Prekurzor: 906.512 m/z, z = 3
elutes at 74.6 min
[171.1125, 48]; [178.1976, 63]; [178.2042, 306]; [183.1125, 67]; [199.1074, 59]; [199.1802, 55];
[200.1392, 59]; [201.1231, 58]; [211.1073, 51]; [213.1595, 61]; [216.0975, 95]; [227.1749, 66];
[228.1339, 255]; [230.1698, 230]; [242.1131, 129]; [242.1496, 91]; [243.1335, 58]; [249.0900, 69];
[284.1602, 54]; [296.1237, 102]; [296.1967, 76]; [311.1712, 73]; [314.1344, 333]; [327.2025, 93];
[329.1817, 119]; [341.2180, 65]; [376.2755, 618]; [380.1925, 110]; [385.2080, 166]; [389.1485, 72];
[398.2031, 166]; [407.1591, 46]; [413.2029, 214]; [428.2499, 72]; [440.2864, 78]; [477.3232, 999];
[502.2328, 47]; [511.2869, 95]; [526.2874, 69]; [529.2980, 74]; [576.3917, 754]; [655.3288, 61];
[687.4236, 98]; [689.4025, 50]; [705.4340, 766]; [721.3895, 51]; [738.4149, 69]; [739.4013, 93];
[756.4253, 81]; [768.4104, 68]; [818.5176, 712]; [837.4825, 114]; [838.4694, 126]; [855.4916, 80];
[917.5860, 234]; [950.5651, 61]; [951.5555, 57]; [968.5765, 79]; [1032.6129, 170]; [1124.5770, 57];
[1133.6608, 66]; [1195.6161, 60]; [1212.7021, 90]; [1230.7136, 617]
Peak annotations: y(1) (376.2755) | y(2) (477.3232) | y(3) (576.3917) | y(4) (705.4340) | y(5) (818.5176) | y(6) (917.5860) | y(7) (1032.6129) | y(8) (1133.6608) | y(9) (1230.7136) | b(2) (228.1339) | b(3) (329.1817) | b(5) (529.2980) | b(7) (756.4253) | b(8) (855.4916) | b(9) (968.5765) | y(4)-H2O (687.4236) | y(9)-H2O (1212.7021) | b(2)-NH3 (211.1073) | b(3)-H2O (311.1712) | b(4)-H2O (398.2031) | b(5)-H2O (511.2869) | b(7)-H2O (738.4149) | b(7)-NH3 (739.4013) | b(8)-H2O (837.4825) | b(8)-NH3 (838.4694) | b(9)-H2O (950.5651) | b(9)-NH3 (951.5555) | a(2) (200.1392) | internal-PT-CO (171.1125) | internal-SI-H2O (183.1125) | internal-PT (199.1074) | internal-LL-CO (199.1802) | internal-SI (201.1231) | internal-VL (213.1595) | internal-NT (216.0975) | internal-LL (227.1749) | internal-IQ (242.1496) | internal-LE (243.1335) | internal-TM(ox) (249.0900) | internal-PTD-H2O (296.1237) | internal-PTD (314.1344) | internal-QVV (327.2025) | internal-IQV (341.2180) | internal-SATM(ox) (407.1591) | internal-PTDV (413.2029) | internal-SIQV (428.2499) | internal-IQVV (440.2864) | internal-PTDVL (526.2874) | internal-PTDVLE (655.3288) | tag ion (230.1698)
Candidate: LNTSIQVVLLSATM(ox)PTDVLEVTK(tmt), almost certain, 99%
Elemental formula: C117[13C]4H210N27[15N]O39S | Matched intensity: 87% | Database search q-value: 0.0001 | Organism: Mus musculus | Observed mass: 2716.514 Da

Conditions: Sampled organism(s): Mus musculus. Proteolytic enzyme: trypsin. MS2 spectra: HCD, acquired on Orbitrap Fusion Lumos.